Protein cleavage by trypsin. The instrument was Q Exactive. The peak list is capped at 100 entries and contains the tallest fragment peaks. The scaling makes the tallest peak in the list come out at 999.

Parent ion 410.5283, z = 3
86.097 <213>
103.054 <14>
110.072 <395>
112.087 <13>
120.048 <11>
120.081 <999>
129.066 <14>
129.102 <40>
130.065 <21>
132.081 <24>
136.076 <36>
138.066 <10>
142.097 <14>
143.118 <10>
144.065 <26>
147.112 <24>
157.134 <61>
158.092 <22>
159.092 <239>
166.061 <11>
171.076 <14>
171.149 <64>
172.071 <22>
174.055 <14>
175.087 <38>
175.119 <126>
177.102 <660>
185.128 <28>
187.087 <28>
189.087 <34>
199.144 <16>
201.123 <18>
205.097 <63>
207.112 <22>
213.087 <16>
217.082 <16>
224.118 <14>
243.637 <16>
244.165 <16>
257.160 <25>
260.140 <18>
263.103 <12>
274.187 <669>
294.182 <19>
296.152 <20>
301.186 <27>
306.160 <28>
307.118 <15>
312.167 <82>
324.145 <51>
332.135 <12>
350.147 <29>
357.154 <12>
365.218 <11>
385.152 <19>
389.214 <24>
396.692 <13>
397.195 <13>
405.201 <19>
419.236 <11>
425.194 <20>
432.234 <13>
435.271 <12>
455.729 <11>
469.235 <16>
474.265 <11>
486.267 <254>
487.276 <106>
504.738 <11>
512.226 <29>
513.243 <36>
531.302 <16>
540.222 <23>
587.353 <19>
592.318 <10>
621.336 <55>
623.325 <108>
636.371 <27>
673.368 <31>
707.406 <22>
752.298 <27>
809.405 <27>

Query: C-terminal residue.
R (arginine).

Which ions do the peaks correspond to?
175.119: y1 +R
274.187: y2 +V
389.214: y3 +D
486.267: y4 +P
243.637: y4++
623.325: y5 +H
312.167: y5++
809.405: y6 +W
455.729: y7++ +T
513.243: y8++ +D
205.097: b2 +GF
158.092: y1-NH3
257.160: y2-NH3
396.692: y6-NH3++
187.087: b2-H2O
177.102: a2
189.087: int. DT-CO
213.087: int. PD
217.082: int. DT
263.103: int. FD
296.152: int. WH-CO
324.145: int. WH
350.147: int. HPD
425.194: int. TWH
540.222: int. DTWH
110.072: Imm-H
112.087: Imm-R-NH3
120.081: Imm-F
159.092: Imm-W
397.195: y6-NH3++ isotope

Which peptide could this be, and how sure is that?
GFDTWHPDVR
Reliability: almost certain, 99%
Runners-up: nothing close